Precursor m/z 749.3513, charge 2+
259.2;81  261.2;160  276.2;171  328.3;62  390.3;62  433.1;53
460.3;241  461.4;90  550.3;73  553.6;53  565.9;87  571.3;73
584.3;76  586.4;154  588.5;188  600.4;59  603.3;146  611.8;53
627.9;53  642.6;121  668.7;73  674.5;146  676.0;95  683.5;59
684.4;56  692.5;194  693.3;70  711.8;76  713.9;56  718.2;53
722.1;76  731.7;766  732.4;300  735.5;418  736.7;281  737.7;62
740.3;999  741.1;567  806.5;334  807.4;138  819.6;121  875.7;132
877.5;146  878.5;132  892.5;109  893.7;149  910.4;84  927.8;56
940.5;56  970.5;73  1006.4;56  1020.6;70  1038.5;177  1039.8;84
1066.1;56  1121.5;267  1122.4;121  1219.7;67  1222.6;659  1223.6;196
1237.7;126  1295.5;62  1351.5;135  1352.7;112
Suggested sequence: FQTDEAAFQAQNK, 99%
Mods: none; Error: -1.0 ppm; Cleavages seen: 11 of 12; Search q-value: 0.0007
Explained peaks: 261.2 = y2, 460.3 = y4, 588.5 = y5, 735.5 = y6, 806.5 = y7, 877.5 = y8, 1006.4 = y9, 1121.5 = y10, 1222.6 = y11, 611.8 = y11^2+, 676.0 = y12^2+, 276.2 = b2, 692.5 = b6, 910.4 = b8, 1038.5 = b9, 1237.7 = b11, 1351.5 = b12, 571.3 = y5-NH3, 259.2 = b2-NH3, 603.3 = b5-H2O, 1020.6 = b9-H2O, 1219.7 = b11-H2O, 740.3 = prec-H2O^2+, 461.4 = y4 13C, 693.3 = b6 13C, 807.4 = y7 13C, 1122.4 = y10 13C, 1223.6 = y11 13C, 1352.7 = b12 13C

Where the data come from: The study's record names Bathymodiolus thermophilus and Bathymodiolus azoricus. Experimental condition: material: gill tissue. Proteins were cut into peptides with trypsin. The fragment scans are low resolution (about ±0.5 m/z).